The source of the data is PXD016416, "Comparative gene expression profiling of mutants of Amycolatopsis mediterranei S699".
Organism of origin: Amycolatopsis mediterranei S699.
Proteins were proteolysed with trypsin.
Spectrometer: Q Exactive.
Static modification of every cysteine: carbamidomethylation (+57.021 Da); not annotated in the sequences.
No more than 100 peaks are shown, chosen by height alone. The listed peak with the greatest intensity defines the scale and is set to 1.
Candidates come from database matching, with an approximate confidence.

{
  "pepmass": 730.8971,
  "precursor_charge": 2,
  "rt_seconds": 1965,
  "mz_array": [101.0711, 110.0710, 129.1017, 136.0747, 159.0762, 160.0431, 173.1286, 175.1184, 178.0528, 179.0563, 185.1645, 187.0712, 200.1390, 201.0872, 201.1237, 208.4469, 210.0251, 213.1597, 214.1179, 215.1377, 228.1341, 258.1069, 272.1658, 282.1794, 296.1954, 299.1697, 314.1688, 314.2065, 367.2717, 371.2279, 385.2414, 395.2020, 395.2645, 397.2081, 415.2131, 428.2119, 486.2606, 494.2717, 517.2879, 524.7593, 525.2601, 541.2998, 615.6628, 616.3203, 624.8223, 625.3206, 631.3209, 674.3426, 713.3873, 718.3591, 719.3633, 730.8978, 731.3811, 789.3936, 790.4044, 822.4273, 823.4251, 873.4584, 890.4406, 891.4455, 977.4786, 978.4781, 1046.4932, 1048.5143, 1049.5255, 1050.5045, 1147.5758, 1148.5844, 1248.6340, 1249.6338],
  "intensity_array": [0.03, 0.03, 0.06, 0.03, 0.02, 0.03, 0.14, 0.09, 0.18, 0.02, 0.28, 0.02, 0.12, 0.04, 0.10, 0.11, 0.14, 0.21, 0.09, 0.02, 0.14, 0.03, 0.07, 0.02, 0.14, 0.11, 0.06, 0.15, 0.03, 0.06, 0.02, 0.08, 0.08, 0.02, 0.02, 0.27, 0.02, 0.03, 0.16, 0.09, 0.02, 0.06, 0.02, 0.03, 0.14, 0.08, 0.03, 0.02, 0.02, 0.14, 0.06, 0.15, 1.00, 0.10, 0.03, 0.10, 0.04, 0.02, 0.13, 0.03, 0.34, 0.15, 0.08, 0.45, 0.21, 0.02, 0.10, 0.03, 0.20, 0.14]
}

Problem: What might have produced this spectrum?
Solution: IVTVASTASHVGYR
Probability correct: 0.99

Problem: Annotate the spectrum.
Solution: y10 at 1048.5143, y9 at 977.4786, a2 at 185.1645, b2 at 213.1597, y10 M+1 at 1049.5255, y12 at 1248.6340, b3 at 314.2065, precursor²⁺ at 730.8978, y9 M+1 at 978.4781, b3-H2O at 296.1954, y6 at 718.3591, y12²⁺ at 624.8223, y12 M+1 at 1249.6338, int(VT-CO) at 173.1286, y8 at 890.4406, int(VT) at 201.1237, y11 at 1147.5758, y7 at 789.3936, y10²⁺ at 524.7593, y1 at 175.1184, y12²⁺ M+1 at 625.3206, b4-H2O at 395.2645, y3 at 395.2020, y6 M+1 at 719.3633, int(VTVA) at 371.2279, y11 M+1 at 1148.5844, y4 at 494.2717, y8 M+1 at 891.4455, y5 at 631.3209, imm(H) at 110.0710, imm(Y) at 136.0747, y10²⁺ M+1 at 525.2601, int(AS) at 159.0762, y13²⁺ at 674.3426

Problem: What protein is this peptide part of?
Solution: Short-chain dehydrogenase/reductase SDR (RAM_35750, A0A9R0P3F4), residues 108 to 121.

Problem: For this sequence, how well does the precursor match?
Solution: Taking 730.8964 as the calculated m/z, the error equals +0.9 ppm.

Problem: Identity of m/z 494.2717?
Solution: The ion at m/z 494.2717 is y4, corresponding to the last 4 residues (VGYR), charge 1+.